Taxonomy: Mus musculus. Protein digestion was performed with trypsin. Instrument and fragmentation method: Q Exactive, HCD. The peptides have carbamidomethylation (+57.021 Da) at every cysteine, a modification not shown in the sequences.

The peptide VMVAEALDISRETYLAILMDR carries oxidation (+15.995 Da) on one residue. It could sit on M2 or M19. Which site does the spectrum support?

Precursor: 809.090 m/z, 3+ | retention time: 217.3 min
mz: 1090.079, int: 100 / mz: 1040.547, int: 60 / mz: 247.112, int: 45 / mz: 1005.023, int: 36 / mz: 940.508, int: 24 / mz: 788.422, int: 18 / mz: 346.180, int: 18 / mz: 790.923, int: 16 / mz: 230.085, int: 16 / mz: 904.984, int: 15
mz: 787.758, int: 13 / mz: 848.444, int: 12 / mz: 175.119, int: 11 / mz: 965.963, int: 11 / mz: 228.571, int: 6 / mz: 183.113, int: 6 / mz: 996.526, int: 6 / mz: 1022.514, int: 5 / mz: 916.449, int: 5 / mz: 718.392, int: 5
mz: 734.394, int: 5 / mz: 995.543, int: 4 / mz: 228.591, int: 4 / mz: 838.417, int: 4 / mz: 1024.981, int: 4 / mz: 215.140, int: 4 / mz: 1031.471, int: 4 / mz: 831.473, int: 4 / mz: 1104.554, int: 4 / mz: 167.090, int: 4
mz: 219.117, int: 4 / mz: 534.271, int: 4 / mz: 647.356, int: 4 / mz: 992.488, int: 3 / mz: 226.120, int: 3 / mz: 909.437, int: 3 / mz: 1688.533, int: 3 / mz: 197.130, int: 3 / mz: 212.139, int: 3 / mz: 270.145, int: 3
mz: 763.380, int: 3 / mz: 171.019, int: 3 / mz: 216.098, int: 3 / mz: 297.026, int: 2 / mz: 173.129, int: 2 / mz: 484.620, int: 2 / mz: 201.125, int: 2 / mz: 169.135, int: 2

When tested against b2 at 247.112, y18++ at 1040.547 and y19++ at 1090.079, the placement at M2 holds and the placement at M19 does not. The site is M2, that is, VM[+15.9949]VAEALDISRETYLAILMDR.

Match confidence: 99%
Annotated peaks: int(IS-CO) at 173.129; y1 at 175.119; b2-CH4SO at 183.113; int(IS) at 201.125; a2 at 219.117; b2 at 247.112; b3 at 346.180; y4 at 534.271; y5 at 647.356; y6 at 718.392; y12++ at 734.394; precursor-CH4SO+++ at 787.758; y13++ at 790.923; y7 at 831.473; y14++ at 848.444; y15++ at 904.984; y16++ at 940.508; y17++ at 1005.023; y18++ at 1040.547; y19++ at 1090.079